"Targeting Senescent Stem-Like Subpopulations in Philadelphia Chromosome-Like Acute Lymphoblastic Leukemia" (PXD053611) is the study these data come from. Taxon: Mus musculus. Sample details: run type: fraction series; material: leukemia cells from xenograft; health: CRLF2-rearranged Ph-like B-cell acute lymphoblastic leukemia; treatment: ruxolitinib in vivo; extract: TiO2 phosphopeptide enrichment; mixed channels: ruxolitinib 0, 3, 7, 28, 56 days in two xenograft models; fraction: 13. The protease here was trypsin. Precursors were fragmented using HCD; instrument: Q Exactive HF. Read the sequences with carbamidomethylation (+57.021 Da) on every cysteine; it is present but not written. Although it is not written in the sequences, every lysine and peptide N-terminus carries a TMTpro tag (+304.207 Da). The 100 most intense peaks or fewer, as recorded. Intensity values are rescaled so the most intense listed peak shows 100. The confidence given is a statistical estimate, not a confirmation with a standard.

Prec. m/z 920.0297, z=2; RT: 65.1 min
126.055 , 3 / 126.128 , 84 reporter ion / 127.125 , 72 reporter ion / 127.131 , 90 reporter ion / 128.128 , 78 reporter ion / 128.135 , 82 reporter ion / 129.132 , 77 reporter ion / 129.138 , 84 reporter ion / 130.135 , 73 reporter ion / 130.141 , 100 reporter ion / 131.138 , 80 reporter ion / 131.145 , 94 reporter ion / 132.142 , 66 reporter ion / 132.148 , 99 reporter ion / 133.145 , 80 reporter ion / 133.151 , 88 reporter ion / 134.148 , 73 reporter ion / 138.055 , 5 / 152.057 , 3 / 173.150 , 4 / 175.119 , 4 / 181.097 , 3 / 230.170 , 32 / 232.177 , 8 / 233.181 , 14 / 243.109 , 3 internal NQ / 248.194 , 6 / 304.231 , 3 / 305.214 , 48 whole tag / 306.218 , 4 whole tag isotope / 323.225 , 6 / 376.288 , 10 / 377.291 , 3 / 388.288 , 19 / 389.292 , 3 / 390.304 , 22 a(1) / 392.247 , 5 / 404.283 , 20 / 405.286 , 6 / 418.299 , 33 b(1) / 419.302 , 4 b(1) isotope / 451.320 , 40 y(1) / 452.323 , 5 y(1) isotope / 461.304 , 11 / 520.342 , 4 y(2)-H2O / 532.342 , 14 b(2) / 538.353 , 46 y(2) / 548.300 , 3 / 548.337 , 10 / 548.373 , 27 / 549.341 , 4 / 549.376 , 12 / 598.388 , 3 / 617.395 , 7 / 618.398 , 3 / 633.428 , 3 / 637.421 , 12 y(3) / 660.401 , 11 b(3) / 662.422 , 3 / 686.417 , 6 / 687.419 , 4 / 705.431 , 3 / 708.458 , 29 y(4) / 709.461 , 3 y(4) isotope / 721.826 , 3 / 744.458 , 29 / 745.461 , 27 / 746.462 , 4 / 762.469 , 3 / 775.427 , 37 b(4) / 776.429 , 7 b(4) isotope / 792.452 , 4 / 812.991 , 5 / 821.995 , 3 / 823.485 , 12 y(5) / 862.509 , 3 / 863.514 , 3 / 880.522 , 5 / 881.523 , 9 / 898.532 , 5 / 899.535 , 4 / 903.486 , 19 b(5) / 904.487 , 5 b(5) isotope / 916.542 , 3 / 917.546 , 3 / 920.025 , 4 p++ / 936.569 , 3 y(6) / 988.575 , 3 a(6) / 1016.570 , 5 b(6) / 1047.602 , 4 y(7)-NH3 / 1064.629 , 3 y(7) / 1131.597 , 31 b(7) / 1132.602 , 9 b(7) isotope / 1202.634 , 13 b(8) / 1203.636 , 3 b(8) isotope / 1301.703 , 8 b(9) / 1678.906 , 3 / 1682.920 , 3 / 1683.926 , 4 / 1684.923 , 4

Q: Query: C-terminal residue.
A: Lysine, written K.

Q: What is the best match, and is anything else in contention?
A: {"LNQDQLDAVSK": "99%"}